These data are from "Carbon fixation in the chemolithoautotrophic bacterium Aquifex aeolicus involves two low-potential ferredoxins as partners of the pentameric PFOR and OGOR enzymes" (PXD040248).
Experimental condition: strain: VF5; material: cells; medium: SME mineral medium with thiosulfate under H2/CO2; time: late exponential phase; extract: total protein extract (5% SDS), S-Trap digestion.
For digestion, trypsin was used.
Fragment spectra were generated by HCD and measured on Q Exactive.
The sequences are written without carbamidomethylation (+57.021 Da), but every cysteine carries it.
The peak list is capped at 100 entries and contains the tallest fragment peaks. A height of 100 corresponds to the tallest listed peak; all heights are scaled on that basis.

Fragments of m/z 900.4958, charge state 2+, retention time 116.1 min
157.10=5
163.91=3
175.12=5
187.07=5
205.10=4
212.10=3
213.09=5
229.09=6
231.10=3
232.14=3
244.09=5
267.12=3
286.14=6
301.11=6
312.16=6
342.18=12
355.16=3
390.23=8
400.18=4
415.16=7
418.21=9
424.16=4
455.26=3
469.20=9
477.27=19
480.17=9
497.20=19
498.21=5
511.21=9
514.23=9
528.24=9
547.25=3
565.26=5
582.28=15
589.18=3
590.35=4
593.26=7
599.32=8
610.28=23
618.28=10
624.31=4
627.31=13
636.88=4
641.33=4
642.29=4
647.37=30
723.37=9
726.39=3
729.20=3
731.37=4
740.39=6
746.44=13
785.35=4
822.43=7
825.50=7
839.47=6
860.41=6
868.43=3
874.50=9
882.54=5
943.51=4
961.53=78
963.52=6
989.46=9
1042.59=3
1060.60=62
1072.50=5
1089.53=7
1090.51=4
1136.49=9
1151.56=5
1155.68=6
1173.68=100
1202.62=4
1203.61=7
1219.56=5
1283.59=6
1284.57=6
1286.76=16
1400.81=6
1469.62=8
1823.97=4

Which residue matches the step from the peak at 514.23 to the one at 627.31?
That is a gap of 113.08, so it matches leucine or isoleucine (L/I) (residue mass 113.08).

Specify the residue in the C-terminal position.
Lysine, K.

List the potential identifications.
VGENNILVSQVGLSGSVK (high)

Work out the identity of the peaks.
m/z 390.23: y4
m/z 477.27: y5 +S
m/z 590.35: y6 +L
m/z 647.37: y7 +G
m/z 746.44: y8 +V
m/z 874.50: y9 +Q
m/z 961.53: y10 +S
m/z 1060.60: y11 +V
m/z 1173.68: y12 +L
m/z 1286.76: y13 +I
m/z 1400.81: y14 +N
m/z 157.10: b2 +VG
m/z 286.14: b3 +E
m/z 400.18: b4 +N
m/z 514.23: b5 +N
m/z 627.31: b6 +I
m/z 740.39: b7 +L
m/z 839.47: b8 +V
m/z 943.51: y10-H2O
m/z 1042.59: y11-H2O
m/z 1155.68: y12-H2O
m/z 497.20: b5-NH3
m/z 610.28: b6-NH3
m/z 723.37: b7-NH3
m/z 822.43: b8-NH3
m/z 187.07: internal GE
m/z 229.09: internal NN
m/z 244.09: internal EN
m/z 301.11: internal GEN
m/z 342.18: internal NNI
m/z 415.16: internal GENN
m/z 455.26: internal NNIL
Likely interfering peptide: ETVGEFM(+15.99)EEIAEGEGR, 2+, precursor 899.89. Ions: y1 175.12, b2 231.10, y2 232.14, y4 418.21, y5 547.25, y6 618.28, y7 731.37, y8 860.41, y9 989.46, y10 1136.49, y13 1469.62